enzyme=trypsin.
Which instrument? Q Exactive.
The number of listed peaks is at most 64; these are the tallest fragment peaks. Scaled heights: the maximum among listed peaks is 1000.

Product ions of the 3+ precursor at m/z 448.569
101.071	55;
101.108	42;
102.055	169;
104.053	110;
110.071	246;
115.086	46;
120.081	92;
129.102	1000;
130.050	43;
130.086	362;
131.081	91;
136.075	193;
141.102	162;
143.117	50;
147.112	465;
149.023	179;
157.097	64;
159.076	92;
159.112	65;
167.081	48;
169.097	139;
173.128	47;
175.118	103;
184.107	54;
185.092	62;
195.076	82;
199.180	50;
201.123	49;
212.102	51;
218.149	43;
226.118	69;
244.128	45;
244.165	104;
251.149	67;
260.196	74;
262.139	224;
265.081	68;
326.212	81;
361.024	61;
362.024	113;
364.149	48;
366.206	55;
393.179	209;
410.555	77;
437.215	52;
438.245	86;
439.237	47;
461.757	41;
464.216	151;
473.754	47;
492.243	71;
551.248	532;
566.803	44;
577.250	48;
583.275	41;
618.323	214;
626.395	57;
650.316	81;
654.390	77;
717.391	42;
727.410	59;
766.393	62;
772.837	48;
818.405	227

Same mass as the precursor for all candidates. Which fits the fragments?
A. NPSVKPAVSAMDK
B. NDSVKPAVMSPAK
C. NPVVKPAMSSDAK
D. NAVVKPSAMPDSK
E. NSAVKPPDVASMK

Chosen: A (NPSVKPAVSAMDK).

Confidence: 99%
Assigned peaks: [(129.102, "y1-H2O"), (551.248, "y5"), (147.112, "y1"), (130.086, "y1-NH3"), (818.405, "y8"), (262.139, "y2"), (393.179, "y3"), (464.216, "y4"), (104.053, "imm. M"), (195.076, "b2-NH3"), (650.316, "y6"), (410.555, "y12^3"), (184.107, "a2"), (212.102, "b2"), (473.754, "y9^2"), (244.128, "y2-H2O"), (566.803, "y11^2"), (101.108, "imm. K")]